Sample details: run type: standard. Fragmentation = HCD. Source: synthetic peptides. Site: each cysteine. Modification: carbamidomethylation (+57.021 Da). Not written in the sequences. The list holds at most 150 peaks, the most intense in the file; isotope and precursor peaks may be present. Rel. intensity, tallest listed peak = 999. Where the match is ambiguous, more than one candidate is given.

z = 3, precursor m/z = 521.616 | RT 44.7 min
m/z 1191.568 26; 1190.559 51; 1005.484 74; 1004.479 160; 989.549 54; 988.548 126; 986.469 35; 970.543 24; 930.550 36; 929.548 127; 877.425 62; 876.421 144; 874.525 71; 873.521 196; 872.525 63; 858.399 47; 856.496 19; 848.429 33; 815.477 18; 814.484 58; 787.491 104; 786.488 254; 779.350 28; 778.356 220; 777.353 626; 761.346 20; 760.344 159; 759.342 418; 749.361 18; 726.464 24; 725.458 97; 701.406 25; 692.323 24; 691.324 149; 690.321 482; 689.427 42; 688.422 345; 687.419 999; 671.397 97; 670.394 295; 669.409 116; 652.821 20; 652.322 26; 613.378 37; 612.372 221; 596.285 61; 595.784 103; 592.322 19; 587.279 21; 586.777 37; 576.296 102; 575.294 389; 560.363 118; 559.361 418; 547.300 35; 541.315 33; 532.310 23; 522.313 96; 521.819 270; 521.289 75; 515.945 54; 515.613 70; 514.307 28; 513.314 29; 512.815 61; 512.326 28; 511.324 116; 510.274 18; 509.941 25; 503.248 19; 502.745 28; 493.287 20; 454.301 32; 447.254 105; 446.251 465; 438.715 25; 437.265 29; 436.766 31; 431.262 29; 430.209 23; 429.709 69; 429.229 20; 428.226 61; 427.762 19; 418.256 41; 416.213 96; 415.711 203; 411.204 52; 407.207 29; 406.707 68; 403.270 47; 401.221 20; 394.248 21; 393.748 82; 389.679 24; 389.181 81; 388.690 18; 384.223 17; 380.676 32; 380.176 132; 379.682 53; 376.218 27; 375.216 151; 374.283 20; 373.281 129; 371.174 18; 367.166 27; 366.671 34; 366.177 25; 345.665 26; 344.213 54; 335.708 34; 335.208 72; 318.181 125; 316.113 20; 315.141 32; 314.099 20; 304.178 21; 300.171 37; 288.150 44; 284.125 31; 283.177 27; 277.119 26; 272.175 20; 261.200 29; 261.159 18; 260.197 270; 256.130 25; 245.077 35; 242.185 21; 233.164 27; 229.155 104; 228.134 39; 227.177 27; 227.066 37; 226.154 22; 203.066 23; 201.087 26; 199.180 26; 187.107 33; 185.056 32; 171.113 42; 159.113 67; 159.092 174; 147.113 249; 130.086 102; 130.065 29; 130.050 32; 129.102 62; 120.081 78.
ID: RFAAEDSVQWLLK (confident)
PTMs: none | Explained intensity: 75% | Bond coverage: 11 of 12 | Neutral mass: 1561.826 Da
Ion assignments:
  147.113 y1
  260.197 y2
  373.281 y3
  559.361 y4
  687.419 y5
  344.213 y5++
  786.488 y6
  393.748 y6++
  873.521 y7
  988.548 y8
  304.178 b2
  375.216 b3
  446.251 b4
  575.294 b5
  288.150 b5++
  690.321 b6
  345.665 b6++
  777.353 b7
  389.181 b7++
  876.421 b8
  438.715 b8++
  1004.479 b9
  502.745 b9++
  1190.559 b10
  595.784 b10++
  652.322 b11++
  129.102 y1-H2O
  130.086 y1-NH3
  242.185 y2-H2O
  670.394 y5-NH3
  856.496 y7-NH3
  970.543 y8-H2O
  759.342 b7-H2O
  380.176 b7-H2O++
  429.709 b8-H2O++
  986.469 b9-H2O
  586.777 b10-H2O++
  418.256 a4
  547.300 a5
  749.361 a7
  848.429 a8
  515.613 p-H2O+++
  159.113 SV-CO internal
  185.056 DS-H2O internal
  187.107 SV internal
  199.180 LL-CO internal
  201.087 AE internal
  203.066 DS internal
  227.066 ED-H2O internal
  227.177 LL internal
  228.134 VQ internal
  245.077 ED internal
  272.175 WL-CO internal
  300.171 WL internal
  316.113 AED internal
  541.315 QWLL internal
  120.081 imm(F)
  159.092 imm(W)
  261.200 y2 13C
  374.283 y3 13C
  376.218 b3 13C
  380.676 b7-H2O++ 13C
  389.679 b7++ 13C
  394.248 y6++ 13C
  430.209 b8-H2O++ 13C
  447.254 b4 13C
  503.248 b9++ 13C
  515.945 p-H2O+++ 13C
  560.363 y4 13C
  576.296 b5 13C
  587.279 b10-H2O++ 13C
  596.285 b10++ 13C
  652.821 b11++ 13C
  671.397 y5-NH3 13C
  688.422 y5 13C
  689.427 y5 13C2
  691.324 b6 13C
  692.323 b6 13C2
  760.344 b7-H2O 13C
  761.346 b7-H2O 13C2
  778.356 b7 13C
  787.491 y6 13C
  874.525 y7 13C
  877.425 b8 13C
  989.549 y8 13C
  1005.484 b9 13C
  1191.568 b10 13C